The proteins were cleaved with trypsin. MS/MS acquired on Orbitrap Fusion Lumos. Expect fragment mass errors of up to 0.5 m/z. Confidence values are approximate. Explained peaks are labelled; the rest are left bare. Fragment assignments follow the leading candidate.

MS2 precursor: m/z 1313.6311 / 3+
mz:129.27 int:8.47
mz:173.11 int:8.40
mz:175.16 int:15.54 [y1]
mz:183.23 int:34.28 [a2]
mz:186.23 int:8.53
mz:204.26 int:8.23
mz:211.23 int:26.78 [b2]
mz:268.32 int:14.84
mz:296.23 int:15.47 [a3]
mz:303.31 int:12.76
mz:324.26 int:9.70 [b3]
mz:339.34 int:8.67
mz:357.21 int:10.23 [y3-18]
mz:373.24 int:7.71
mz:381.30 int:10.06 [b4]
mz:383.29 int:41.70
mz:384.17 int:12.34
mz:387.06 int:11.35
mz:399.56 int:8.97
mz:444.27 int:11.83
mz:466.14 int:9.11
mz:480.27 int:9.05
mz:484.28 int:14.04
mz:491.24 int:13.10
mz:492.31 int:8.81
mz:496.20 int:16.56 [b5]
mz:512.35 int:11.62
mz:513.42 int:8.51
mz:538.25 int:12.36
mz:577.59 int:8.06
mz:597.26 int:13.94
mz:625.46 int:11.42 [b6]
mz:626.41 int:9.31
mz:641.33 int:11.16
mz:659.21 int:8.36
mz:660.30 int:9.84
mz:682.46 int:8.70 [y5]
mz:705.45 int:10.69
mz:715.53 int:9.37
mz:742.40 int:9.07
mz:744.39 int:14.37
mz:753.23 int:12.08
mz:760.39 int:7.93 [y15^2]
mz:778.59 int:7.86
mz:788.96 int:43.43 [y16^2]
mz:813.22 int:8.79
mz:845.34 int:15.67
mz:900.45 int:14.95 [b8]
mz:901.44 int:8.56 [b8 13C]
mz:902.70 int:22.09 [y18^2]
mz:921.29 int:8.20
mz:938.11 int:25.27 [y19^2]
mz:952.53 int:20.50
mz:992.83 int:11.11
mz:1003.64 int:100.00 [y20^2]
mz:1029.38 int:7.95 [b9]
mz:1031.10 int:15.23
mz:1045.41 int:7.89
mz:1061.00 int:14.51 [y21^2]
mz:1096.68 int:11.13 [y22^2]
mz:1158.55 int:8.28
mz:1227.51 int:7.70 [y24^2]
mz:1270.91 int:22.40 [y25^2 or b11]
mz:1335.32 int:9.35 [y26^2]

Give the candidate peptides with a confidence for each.
LPLGDEFQEQLESNFADMANIGGRPGGAITAGC(+57.02)FLSR
ID confidence: 98%